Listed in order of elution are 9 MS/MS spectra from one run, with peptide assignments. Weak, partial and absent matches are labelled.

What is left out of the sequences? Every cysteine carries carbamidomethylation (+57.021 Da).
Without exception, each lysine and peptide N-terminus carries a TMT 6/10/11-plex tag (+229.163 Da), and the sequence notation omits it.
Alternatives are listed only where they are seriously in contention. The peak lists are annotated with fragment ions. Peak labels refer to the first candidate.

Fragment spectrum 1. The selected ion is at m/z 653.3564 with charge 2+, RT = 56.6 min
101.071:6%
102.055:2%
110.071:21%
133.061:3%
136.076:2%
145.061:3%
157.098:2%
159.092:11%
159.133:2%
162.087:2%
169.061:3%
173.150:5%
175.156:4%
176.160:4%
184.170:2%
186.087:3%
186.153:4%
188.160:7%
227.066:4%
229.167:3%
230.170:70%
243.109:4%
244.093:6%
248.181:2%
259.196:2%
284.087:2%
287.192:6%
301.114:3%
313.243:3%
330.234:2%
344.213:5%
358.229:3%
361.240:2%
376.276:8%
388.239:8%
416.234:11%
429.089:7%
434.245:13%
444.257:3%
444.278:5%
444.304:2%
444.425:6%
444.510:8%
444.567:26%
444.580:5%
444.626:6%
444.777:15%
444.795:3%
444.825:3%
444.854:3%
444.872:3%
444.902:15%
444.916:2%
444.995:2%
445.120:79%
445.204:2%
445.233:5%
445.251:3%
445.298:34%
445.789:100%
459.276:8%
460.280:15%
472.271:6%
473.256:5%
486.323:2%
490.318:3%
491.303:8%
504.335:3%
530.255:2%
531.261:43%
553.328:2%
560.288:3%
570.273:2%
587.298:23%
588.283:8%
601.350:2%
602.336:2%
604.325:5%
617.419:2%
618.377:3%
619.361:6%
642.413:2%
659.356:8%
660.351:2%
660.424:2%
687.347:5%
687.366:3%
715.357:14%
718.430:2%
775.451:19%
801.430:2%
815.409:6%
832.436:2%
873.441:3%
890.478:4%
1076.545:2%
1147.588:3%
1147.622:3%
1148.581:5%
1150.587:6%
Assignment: no confident match
Measured neutral mass: 1304.698 Da

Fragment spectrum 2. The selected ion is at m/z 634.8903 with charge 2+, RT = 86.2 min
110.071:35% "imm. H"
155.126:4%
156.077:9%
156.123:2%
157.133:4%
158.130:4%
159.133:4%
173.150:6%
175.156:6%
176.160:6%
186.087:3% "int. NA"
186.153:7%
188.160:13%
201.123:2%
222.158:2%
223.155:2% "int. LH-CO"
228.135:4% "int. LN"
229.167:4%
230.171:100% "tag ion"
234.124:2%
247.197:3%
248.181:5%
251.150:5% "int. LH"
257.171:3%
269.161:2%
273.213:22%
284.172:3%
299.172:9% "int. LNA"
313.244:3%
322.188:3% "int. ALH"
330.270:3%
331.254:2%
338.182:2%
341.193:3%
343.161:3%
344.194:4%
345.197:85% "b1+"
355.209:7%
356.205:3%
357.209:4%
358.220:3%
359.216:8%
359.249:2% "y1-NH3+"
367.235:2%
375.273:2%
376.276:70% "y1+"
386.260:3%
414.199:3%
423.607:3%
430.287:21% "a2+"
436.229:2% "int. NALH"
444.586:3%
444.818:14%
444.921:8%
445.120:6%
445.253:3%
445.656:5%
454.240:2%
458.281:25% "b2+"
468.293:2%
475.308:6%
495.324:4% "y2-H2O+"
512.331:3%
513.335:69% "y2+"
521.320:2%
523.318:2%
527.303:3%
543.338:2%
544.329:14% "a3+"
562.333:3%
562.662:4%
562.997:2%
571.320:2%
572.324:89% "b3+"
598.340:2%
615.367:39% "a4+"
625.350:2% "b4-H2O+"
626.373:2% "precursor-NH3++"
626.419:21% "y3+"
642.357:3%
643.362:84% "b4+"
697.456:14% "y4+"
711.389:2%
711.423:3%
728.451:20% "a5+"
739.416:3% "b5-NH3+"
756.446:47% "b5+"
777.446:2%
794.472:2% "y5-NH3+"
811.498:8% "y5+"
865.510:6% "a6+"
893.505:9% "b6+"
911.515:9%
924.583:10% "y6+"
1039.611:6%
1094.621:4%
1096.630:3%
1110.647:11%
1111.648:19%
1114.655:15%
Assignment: DLNALHK
Reliability: very strong, 99%
Cleavages seen: 6 of 6 | Measured neutral mass: 1267.766 Da | Order taken from the database: none

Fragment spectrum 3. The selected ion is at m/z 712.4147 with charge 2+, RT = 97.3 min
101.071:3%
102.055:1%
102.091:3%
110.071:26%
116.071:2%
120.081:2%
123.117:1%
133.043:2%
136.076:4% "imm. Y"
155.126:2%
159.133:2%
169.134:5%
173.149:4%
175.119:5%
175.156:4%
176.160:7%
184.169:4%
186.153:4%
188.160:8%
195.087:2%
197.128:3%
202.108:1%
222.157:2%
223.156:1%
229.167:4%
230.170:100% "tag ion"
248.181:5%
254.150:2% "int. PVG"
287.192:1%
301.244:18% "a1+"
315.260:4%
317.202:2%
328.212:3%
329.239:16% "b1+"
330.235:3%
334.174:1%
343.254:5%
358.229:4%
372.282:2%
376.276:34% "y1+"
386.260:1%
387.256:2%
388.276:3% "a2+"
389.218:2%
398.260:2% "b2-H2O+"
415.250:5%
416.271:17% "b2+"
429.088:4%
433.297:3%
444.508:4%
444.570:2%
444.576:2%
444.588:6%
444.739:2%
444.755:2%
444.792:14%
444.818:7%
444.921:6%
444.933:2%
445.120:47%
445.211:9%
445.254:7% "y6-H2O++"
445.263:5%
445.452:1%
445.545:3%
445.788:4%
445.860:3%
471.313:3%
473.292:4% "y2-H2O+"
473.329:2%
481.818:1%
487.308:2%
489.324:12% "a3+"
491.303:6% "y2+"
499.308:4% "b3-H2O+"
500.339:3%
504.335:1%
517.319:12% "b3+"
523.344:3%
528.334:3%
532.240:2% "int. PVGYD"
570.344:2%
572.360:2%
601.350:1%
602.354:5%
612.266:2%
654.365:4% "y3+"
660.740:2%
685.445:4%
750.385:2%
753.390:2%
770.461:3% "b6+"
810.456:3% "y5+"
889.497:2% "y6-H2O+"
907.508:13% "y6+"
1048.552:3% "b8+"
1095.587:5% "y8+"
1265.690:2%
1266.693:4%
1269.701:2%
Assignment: VSTPVGYDK
Reliability: very strong, 99%
Cleavages seen: 7 of 8 | Species: Homo sapiens | Measured neutral mass: 1422.815 Da | Order taken from the database: V5-G6

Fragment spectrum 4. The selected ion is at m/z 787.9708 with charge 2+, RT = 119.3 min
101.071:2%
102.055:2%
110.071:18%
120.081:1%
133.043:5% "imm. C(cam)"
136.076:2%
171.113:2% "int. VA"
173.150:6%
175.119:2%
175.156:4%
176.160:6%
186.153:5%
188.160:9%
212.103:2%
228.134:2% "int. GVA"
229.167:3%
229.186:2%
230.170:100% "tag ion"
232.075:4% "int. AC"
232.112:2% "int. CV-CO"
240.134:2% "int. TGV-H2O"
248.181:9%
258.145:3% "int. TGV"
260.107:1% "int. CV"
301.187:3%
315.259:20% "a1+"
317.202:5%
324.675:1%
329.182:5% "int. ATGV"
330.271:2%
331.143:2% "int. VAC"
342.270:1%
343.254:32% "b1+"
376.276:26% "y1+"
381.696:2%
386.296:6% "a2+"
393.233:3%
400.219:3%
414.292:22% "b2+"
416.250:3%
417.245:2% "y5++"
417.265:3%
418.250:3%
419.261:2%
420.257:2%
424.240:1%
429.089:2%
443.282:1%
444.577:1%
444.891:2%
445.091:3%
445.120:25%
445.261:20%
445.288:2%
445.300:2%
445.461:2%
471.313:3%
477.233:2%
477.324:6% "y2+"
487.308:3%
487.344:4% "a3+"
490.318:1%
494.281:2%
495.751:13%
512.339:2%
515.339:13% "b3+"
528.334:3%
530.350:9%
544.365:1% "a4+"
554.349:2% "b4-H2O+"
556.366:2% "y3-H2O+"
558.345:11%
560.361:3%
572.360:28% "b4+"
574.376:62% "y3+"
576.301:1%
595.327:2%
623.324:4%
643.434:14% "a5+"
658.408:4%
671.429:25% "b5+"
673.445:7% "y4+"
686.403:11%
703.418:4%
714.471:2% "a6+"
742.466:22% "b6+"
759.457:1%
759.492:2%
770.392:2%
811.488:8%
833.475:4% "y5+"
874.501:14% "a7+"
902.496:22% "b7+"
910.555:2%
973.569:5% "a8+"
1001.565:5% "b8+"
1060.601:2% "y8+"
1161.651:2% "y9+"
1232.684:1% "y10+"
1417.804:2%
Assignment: LATGVACVPTK
Reliability: very strong, 99%
Cleavages seen: 10 of 10 | Species: Homo sapiens | Measured neutral mass: 1573.927 Da | Order taken from the database: none

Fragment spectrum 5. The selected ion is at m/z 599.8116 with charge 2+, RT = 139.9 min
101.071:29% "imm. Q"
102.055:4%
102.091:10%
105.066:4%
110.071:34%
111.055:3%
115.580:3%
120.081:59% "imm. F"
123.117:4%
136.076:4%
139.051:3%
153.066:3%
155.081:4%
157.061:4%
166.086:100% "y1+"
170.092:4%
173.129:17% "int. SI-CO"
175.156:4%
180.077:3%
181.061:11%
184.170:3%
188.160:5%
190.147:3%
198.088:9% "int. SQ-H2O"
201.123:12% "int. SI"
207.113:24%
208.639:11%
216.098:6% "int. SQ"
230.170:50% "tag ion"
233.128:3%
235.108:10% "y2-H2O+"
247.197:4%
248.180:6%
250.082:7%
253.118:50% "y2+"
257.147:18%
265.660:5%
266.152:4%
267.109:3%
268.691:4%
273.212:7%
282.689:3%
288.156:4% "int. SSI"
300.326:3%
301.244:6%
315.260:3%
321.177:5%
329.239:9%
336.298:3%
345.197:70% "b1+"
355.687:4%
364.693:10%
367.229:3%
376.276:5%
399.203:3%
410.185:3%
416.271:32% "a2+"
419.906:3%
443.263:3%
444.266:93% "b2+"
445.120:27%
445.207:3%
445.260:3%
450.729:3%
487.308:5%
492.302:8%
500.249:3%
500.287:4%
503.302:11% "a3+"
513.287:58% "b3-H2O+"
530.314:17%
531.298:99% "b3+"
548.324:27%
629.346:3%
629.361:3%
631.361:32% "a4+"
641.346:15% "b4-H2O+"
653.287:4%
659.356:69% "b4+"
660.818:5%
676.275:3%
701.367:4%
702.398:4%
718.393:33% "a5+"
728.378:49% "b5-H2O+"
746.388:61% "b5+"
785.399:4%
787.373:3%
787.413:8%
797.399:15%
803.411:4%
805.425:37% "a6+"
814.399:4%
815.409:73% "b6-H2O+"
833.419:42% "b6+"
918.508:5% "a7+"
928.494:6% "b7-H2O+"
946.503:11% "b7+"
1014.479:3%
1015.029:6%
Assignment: DVSQSSISF
Reliability: very strong, 99%
Cleavages seen: 8 of 8 | Species: Homo sapiens | Measured neutral mass: 1197.609 Da | Order taken from the database: none

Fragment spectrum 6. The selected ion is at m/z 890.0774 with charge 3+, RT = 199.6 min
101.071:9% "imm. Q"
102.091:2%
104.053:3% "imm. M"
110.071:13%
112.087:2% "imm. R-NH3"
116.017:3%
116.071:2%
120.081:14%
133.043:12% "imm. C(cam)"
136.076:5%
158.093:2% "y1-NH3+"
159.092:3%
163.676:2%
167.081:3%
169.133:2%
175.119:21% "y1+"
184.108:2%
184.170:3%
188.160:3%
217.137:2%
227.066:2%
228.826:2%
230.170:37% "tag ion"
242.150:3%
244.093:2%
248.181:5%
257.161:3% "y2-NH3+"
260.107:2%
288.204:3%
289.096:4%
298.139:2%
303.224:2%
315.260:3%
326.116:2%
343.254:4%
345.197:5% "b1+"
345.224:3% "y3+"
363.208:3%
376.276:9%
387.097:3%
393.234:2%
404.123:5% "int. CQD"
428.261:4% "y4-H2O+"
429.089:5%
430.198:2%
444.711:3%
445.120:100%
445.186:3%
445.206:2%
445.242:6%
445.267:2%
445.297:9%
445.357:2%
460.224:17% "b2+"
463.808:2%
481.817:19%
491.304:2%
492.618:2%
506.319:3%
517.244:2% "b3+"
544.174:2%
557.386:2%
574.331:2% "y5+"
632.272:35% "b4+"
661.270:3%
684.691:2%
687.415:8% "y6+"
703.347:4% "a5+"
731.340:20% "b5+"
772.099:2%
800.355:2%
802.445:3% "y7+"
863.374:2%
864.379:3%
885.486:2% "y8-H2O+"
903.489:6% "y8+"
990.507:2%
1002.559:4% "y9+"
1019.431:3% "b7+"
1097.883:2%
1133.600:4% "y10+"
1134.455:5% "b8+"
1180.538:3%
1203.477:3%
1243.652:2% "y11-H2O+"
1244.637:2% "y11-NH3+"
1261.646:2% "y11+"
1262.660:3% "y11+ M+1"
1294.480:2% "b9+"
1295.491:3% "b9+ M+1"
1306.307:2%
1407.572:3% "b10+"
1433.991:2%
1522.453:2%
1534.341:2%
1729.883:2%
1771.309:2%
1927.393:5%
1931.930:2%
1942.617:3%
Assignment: DN(deam)GDVCQDCIQMVTDIQTAVR
Reliability: very strong, 99%
Cleavages seen: 17 of 20 | Species: Homo sapiens | Measured neutral mass: 2667.210 Da | Order taken from the database: C6-Q7, Q17-T18, A19-V20

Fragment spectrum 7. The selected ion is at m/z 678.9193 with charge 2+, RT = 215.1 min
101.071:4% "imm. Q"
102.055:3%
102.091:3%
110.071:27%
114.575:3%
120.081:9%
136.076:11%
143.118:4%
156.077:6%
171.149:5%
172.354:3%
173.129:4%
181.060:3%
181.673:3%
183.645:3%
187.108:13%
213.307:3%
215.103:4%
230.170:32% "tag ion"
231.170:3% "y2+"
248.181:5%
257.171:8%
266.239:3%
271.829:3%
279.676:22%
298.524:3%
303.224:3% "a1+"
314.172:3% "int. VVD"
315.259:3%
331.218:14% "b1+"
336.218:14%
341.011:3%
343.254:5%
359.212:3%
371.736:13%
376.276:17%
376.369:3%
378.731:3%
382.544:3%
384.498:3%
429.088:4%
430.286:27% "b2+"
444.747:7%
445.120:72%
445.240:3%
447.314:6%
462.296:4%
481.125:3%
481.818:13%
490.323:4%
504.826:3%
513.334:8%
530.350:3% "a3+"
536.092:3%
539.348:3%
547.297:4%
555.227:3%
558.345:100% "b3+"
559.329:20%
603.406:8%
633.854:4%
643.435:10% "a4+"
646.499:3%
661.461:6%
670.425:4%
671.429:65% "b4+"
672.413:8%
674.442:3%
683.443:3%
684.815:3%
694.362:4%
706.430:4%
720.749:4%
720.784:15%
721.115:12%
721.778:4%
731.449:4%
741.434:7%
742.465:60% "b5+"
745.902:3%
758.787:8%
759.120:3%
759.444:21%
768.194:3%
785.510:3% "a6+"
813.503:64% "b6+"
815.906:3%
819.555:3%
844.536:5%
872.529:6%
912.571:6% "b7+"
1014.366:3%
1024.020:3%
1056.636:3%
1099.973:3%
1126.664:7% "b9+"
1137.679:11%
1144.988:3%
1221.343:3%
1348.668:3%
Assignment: TVQIAAVVDVI
Reliability: very strong, 99%
Cleavages seen: 8 of 10 | Species: Homo sapiens | Measured neutral mass: 1355.824 Da | Order taken from the database: V8-D9, V10-I11

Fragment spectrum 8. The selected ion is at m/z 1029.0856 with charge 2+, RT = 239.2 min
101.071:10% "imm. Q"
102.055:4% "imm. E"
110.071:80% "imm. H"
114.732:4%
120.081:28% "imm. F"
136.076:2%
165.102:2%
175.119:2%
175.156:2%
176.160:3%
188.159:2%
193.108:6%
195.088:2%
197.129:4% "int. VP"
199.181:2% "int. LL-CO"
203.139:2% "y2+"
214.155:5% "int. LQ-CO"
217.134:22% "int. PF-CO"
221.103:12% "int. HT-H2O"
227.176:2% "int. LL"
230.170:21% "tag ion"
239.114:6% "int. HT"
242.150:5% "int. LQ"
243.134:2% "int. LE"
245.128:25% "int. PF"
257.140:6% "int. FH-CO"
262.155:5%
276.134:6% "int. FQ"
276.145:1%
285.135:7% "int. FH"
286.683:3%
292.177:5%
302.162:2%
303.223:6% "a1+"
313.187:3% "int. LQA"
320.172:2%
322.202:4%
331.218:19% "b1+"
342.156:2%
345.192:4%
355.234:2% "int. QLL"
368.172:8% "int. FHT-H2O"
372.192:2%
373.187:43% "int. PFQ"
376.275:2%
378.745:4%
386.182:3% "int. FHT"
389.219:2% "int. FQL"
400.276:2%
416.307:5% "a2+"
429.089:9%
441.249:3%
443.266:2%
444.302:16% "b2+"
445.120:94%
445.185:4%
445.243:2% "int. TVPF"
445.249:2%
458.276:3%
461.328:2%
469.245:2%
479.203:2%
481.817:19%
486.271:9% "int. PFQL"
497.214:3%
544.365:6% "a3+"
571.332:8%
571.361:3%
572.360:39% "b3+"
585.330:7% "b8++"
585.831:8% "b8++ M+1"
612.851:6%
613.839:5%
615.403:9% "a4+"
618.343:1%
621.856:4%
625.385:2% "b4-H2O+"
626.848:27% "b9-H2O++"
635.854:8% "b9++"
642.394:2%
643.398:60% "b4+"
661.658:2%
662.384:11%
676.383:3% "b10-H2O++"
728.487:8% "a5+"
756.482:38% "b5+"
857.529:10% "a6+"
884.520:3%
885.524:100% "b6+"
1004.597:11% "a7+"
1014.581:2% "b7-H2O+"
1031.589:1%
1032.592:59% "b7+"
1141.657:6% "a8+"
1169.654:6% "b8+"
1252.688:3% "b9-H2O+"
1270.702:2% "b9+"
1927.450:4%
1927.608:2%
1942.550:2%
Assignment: TLQALEFHTVPFQLLA
Reliability: very strong, 99%
Cleavages seen: 10 of 15 | Species: Homo sapiens | Measured neutral mass: 2056.157 Da | Order taken from the database: V10-L14, L15-A16

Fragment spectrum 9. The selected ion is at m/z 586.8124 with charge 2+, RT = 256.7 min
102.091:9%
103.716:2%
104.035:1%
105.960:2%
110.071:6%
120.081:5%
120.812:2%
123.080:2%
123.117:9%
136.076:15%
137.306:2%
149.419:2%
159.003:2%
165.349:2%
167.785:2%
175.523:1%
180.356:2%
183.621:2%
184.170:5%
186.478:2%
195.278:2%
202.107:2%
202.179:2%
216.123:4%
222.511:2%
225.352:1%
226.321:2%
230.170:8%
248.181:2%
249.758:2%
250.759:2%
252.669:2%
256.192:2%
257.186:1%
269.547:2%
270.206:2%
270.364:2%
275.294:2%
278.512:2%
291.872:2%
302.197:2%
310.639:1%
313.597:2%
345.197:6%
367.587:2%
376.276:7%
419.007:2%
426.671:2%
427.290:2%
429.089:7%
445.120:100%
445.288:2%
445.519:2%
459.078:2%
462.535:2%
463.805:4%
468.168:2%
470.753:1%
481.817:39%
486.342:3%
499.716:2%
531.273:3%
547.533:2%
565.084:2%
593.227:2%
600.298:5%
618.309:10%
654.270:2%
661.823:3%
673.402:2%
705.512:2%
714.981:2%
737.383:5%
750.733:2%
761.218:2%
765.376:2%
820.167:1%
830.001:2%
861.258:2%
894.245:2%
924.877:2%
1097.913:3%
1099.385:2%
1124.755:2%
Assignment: no reliable match
Measured neutral mass: 1171.610 Da

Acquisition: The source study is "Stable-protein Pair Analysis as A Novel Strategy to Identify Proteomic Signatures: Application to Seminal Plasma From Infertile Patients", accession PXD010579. The sample was taken from Homo sapiens. Cell-free seminal plasma; reduction with TCEP, alkylation with IAA, acetone precipitation, trypsin digestion; TMT 10-plex labelling, C18 clean-up; nano-LC C18 320 min gradient on LTQ-Orbitrap Velos, positive mode, top-50 HCD MS2. Proteolysis: trypsin. Recorded with HCD fragmentation (instrument: LTQ Orbitrap Velos).